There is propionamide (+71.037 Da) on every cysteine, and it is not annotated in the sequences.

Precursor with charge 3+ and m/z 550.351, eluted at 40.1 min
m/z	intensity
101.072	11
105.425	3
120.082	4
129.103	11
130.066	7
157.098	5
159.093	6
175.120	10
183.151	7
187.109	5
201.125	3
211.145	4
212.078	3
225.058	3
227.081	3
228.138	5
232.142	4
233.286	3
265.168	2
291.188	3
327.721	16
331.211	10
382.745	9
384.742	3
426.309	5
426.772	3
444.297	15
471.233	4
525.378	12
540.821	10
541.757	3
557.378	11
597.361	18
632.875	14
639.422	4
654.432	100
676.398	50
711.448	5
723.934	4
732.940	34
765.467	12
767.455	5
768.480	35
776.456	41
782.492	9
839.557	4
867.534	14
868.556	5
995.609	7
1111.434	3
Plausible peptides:
* KLALVWGVQPLLVGR (0.99)
Modified residues: none
Elemental formula: C79H133N21O17
Calculated monoisotopic mass: 1648.0188 Da
Backbone bonds with an ion: 10 of 14
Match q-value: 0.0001
Labelled peaks:
m/z 175.120: y1
m/z 232.142: y2
m/z 331.211: y3
m/z 444.297: y4
m/z 557.378: y5
m/z 654.432: y6
m/z 327.721: y6²⁺
m/z 782.492: y7
m/z 426.309: b4
m/z 525.378: b5
m/z 768.480: b7
m/z 384.742: b7²⁺
m/z 995.609: b9
m/z 765.467: y7-NH3
m/z 129.103: GV-CO internal
m/z 157.098: GV internal
m/z 183.151: PL-CO internal
m/z 211.145: PL internal
m/z 228.138: VQ internal
m/z 101.072: Q immonium
m/z 159.093: W immonium

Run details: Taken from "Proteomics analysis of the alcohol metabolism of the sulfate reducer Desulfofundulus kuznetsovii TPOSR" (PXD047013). Sample: Desulfofundulus sp. TPOSR. Recorded for this sample: strain: TPOSR (DSM 110707); genome: GCF_011393055.1; material: cells; treatment: lactate (20 mM) as electron donor; time: mid-exponential phase. The protein sample was treated with trypsin for digestion. Spectra from Orbitrap Exploris 480, fragmentation method HCD.